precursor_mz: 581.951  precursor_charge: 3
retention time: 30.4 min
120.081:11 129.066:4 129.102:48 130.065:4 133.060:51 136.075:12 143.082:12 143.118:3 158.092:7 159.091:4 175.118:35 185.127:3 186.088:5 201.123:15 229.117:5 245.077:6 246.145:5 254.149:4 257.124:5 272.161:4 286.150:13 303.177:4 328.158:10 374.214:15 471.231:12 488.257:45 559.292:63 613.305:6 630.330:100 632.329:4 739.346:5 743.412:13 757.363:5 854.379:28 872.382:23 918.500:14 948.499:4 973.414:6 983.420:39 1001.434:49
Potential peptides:
* [Carbamidomethyl]-ELRWDDEIAANAQR [low]
* ELRWD[Carbamidomethyl]DEIAANAQR [very low]
* E[Carbamidomethyl]LRWDDEIAANAQR [very low]
Too few site-determining ions to place the modification firmly.
Ions assigned, assuming the first: 175.118 [y1], 303.177 [y2], 374.214 [y3], 488.257 [y4], 559.292 [y5], 630.330 [y6], 743.412 [y7], 757.363 [b5], 872.382 [b6], 1001.434 [b7], 158.092 [y1-NH3], 286.150 [y2-NH3], 471.231 [y4-NH3], 613.305 [y6-NH3], 739.346 [b5-H2O], 854.379 [b6-H2O], 983.420 [b7-H2O], 272.161 [a2], 143.082 [internal AA], 185.127 [internal IA], 186.088 [internal AN], 245.077 [internal DE], 257.124 [internal AAN], 328.158 [internal AANA], 159.091 [immonium W]

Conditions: Sample details: organism: Hemiscolopendra marginata; material: whole venom; extract: tryptic digest with spiked E. coli protein standards. The digest was prepared with trypsin. Mass spectrometer: Q Exactive HF.